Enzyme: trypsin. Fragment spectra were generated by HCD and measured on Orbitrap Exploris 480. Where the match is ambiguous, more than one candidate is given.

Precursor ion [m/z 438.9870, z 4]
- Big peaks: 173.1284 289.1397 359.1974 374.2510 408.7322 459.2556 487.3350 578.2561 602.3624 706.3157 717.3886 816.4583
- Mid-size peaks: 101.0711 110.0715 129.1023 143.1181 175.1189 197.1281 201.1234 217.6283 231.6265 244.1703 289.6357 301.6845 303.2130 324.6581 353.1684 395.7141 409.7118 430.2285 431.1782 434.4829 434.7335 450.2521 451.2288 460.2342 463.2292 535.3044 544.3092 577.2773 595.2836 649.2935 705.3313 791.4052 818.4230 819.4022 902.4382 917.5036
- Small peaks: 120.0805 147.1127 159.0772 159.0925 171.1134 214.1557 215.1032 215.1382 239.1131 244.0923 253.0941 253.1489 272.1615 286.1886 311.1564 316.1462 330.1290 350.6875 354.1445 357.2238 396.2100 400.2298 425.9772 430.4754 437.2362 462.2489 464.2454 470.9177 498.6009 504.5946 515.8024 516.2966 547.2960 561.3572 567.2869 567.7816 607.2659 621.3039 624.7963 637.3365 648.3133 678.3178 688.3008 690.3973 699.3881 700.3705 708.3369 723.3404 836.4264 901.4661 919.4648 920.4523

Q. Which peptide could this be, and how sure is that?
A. QLTHDAGLTVDDIAKR
Match confidence: almost certain, 99%

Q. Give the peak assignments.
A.
a1: 101.0711
immonium H: 110.0715
internal-GL-CO: 143.1181
internal-GL: 171.1134
internal-TV-CO: 173.1284
y1: 175.1189
internal-LT-H2O: 197.1281
internal-TV: 201.1234
a2: 214.1557
internal-VD: 215.1032
internal-LT: 215.1382
b4-H2O^2+: 231.6265
internal-TH: 239.1131
internal-DAG: 244.0923
y4^2+: 244.1703
internal-HD: 253.0941
internal-GLT: 272.1615
y2-NH3: 286.1886
b5-H2O^2+: 289.1397
b5-NH3^2+: 289.6357
y5^2+: 301.6845
y2: 303.2130
b6-H2O^2+: 324.6581
internal-VDD: 330.1290
y6-NH3^2+: 350.6875
b7-H2O^2+: 353.1684
y3-NH3: 357.2238
y6^2+: 359.1974
y3: 374.2510
y7^2+: 408.7322
b8-H2O^2+: 409.7118
internal-TVDD: 431.1782
parent-H2O^4+: 434.4829
parent-NH3^4+: 434.7335
y8-H2O^2+: 450.2521
y8^2+: 459.2556
b9-H2O^2+: 460.2342
b4-H2O: 462.2489
b4-NH3: 463.2292
y13^3+: 470.9177
y4: 487.3350
y14^3+: 504.5946
y9^2+: 515.8024
y10-H2O^2+: 535.3044
y10^2+: 544.3092
b11-H2O^2+: 567.2869
b5-H2O: 577.2773
b5-NH3: 578.2561
b5: 595.2836
y5: 602.3624
b12-H2O^2+: 624.7963
y12^2+: 637.3365
b6-H2O: 648.3133
b6-NH3: 649.2935
b7-H2O: 705.3313
b7-NH3: 706.3157
y6: 717.3886
b7: 723.3404
y7: 816.4583
b8-H2O: 818.4230
b8-NH3: 819.4022
b8: 836.4264
y8: 917.5036
b9-H2O: 919.4648
b9-NH3: 920.4523

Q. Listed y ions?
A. y1, y2, y3, y4, y5, y6, y7, y8, y9, y10, y12, y13 and y14.

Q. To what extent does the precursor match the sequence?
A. From the calculated m/z, 438.9864, an error of +1.3 ppm follows.